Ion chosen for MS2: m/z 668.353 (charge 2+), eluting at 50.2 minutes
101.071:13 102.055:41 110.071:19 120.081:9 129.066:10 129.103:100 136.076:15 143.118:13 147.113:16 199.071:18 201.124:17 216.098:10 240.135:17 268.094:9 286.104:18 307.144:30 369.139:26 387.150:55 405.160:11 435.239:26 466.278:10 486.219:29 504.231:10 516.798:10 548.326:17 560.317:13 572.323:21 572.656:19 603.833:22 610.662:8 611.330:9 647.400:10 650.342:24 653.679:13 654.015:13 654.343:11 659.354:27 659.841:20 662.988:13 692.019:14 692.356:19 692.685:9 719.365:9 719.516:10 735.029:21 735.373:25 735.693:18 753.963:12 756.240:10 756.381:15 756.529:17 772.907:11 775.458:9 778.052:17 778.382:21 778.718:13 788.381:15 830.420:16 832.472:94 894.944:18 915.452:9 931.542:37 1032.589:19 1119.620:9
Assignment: (ac)-SSSTVGQVIKC(cam)K (confidence 0.99)
Modified residues: acetylation on the N-terminus and carbamidomethylation on C11 | Intensity explained: 53% | Bond coverage: 10 of 11 | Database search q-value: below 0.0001 | Observed mass: 1334.691 Da | Residues whose order the peaks leave open: Q7-V8
Interpreted peaks: 101.071 [imm Q], 102.055 [a1], 129.103 [y1-H2O], 147.113 [y1], 199.071 [b2-H2O], 201.124 [int(TV)], 286.104 [b3-H2O], 307.144 [y2], 387.150 [b4-H2O], 405.160 [b4], 435.239 [y3], 466.278 [y8 2+], 486.219 [b5-H2O], 504.231 [b5], 516.798 [y9 2+], 548.326 [y4], 560.317 [y10 2+], 603.833 [y11 2+], 659.841 [precursor-NH3 2+], 775.458 [y6], 788.381 [b8], 832.472 [y7], 931.542 [y8], 1032.589 [y9], 1119.620 [y10]

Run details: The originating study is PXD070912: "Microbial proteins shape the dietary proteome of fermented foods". The sample: material: tempeh; extract: SDS lysate, S-Trap tryptic peptides. For digestion, trypsin was used. Spectra were recorded on Orbitrap Exploris 480 using HCD fragmentation.